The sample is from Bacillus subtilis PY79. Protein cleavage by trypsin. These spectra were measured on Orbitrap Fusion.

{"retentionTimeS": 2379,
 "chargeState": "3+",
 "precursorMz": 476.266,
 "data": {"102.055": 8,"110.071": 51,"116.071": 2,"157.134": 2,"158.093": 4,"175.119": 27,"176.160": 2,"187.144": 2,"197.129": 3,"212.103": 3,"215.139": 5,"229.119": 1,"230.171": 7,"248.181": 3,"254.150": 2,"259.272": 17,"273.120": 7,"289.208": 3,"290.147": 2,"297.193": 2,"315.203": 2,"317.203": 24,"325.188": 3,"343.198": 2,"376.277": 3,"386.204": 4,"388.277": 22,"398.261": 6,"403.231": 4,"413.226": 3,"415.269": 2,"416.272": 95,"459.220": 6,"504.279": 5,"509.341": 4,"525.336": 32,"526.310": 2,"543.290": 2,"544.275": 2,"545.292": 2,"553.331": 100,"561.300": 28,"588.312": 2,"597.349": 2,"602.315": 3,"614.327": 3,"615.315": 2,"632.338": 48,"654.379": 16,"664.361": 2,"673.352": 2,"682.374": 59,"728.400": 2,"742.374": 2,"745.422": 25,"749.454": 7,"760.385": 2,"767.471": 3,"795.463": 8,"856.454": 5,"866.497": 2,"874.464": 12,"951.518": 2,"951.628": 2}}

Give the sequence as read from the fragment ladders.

For precursor m/z 476.266 and charge 3+: neutral mass 1425.776 Da.

Start at 19.018 (water plus a proton) and follow the y series from the C-terminus:
y1 175.119: +156.101 = R
y2 290.147: +115.028 = D
y3 403.231: +113.084 = L/I
y4 504.279: +101.048 = T
y5 561.300: +57.021 = G
y6 632.338: +71.038 = A
y7 745.422: +113.084 = L/I
y8 874.464: +129.042 = E
From the last y ion to the intact peptide (MH+): 552.32 = a mass that would fit H + W, after taking off the terminal +229.16

b ladder from the N-terminus, baseline proton = 1.007:
b1 317.203: +316.196 = S with the terminal +229.16
b2 416.272: +99.069 = V
b3 553.331: +137.059 = H
b4 682.374: +129.043 = E
b5 795.463: +113.089 = L/I
b6 866.497: +71.034 = A

We match the spectrum to (+229.16)-SVHELAGTLDR, calculated mass 1425.778 Da. The mass differences alone cannot distinguish L from I.

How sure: near certain, 99%
Fragment assignments: 175.12 is y1+; 290.15 is y2+; 403.23 is y3+; 504.28 is y4+; 561.30 is y5+; 632.34 is y6+; 745.42 is y7+; 874.46 is y8+; 317.20 is b1+; 416.27 is b2+; 553.33 is b3+; 682.37 is b4+; 795.46 is b5+; 866.50 is b6+; 158.09 is y1-NH3+; 273.12 is y2-NH3+; 386.20 is y3-NH3+; 543.29 is y5-H2O+; 544.28 is y5-NH3+; 614.33 is y6-H2O+; 615.32 is y6-NH3+; 728.40 is y7-NH3+; 856.45 is y8-H2O+; 398.26 is b2-H2O+; 664.36 is b4-H2O+; 289.21 is a1+; 388.28 is a2+; 525.34 is a3+; 654.38 is a4+; 187.14 is internal TL-CO; 197.13 is internal TL-H2O; 215.14 is internal TL; 229.12 is internal LD; 343.20 is internal LAGT; 102.06 is immonium E; 110.07 is immonium H; 230.17 is cleaved tag